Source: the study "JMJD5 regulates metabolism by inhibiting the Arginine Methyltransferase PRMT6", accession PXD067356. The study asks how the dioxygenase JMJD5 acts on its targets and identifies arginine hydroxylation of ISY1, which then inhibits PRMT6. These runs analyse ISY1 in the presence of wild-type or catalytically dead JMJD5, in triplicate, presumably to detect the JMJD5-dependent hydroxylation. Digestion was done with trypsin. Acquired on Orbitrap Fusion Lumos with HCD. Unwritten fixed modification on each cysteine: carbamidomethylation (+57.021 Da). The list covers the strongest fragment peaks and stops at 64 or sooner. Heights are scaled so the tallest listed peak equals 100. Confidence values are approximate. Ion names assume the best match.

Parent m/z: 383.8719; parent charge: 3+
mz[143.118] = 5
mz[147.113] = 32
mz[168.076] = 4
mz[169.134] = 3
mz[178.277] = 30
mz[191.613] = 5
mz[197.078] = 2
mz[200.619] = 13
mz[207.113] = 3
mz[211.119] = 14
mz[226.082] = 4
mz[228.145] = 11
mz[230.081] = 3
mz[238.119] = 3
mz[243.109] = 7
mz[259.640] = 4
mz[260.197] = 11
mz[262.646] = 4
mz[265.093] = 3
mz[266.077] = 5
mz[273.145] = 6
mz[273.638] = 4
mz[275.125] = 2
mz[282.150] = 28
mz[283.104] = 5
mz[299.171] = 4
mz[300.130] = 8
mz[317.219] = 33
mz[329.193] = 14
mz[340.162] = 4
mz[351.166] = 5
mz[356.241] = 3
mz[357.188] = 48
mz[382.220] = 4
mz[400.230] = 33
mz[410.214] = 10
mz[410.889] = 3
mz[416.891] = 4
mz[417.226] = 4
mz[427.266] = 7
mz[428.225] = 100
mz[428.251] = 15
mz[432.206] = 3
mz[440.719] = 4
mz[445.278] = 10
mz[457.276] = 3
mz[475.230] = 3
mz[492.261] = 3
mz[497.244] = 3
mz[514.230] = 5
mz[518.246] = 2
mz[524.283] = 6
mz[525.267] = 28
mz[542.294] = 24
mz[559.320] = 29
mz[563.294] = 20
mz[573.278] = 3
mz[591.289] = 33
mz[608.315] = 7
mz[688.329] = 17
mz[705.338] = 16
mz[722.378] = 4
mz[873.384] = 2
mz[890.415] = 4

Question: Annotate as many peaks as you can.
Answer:
147.11  y1
211.12  b2-NH3
228.15  b2
243.11  internal NQ
260.20  y2
299.17  internal QGL
300.13  internal NQG
317.22  y3
329.19  a3
340.16  b3-NH3
357.19  b3
400.23  a4
410.21  b4-H2O
427.27  y4-H2O
428.23  b4
428.25  y4-NH3
445.28  y4
542.29  y5-NH3
559.32  y5
563.29  a5
573.28  b5-H2O
591.29  b5
705.34  b6
722.38  y6
873.38  b8-NH3
890.42  b8

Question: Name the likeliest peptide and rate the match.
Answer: AREAYNQGLK
Posterior probability: 99%
Not ruled out: none